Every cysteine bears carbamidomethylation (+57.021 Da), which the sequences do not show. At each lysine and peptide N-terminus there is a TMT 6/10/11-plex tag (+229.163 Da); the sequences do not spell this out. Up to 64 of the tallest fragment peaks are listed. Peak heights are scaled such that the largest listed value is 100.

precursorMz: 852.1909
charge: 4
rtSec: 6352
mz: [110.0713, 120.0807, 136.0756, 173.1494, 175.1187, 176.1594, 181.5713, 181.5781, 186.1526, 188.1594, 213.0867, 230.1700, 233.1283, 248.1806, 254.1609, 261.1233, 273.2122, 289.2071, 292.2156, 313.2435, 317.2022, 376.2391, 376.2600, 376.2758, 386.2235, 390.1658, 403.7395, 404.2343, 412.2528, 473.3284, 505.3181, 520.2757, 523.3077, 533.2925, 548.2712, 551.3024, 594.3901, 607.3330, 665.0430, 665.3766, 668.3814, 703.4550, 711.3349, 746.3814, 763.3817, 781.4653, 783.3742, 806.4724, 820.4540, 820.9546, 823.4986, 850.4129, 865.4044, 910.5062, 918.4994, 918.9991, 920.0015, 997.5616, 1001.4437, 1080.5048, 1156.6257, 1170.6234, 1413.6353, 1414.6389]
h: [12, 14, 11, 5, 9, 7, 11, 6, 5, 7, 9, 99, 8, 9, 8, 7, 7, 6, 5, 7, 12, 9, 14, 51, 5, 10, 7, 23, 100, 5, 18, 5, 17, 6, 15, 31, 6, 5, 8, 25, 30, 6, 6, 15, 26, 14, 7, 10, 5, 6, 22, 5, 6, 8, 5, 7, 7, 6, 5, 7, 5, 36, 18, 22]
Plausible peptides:
1) SSFPDSTEAFDPRKPDPYELYEK (prob. 0.99)
Modified residues: only the fixed ones; Elemental formula: C147[13C]12H236N31[15N]3O48; Calculated monoisotopic mass: 3404.7385 Da; Mass error: -1.2 ppm; Matched intensity: 56%; Bond coverage: 13 of 22; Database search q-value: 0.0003; Observed mass: 3404.734 Da; Order taken from the database: P4-D5, T7-E8, A9-D11, P12-D16, P17-Y18
Marked peaks: {"120.08": "immonium F", "136.08": "immonium Y", "230.17": "whole tag", "289.21": "a1", "317.20": "b1", "376.24": "a2", "376.28": "y1", "386.22": "b2-H2O", "390.17": "int. PYE", "404.23": "b2", "505.32": "y2", "523.31": "a3", "533.29": "b3-H2O", "551.30": "b3", "665.04": "y12+++", "668.38": "y3", "763.38": "b5", "781.47": "y4", "823.50": "int. PRKPD", "850.41": "b6", "910.51": "y5", "1080.50": "b8", "1170.62": "y7", "1413.64": "b11", "1414.64": "b11 iso1"}

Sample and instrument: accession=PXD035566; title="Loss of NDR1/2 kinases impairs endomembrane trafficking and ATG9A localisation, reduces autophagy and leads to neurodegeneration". Biological source: Mus musculus. Conditions of this sample: strain: C57BL/6J background; material: hippocampus; time: postnatal day 20; extract: total proteome (phospho-enrichment flow-through), high-pH reversed-phase fraction; tmt mix: 5 control and 5 Ndr1/2 double knockout hippocampi; fraction: high-pH fraction 4. The digestion used trypsin. Which instrument and fragmentation? Orbitrap Eclipse and HCD.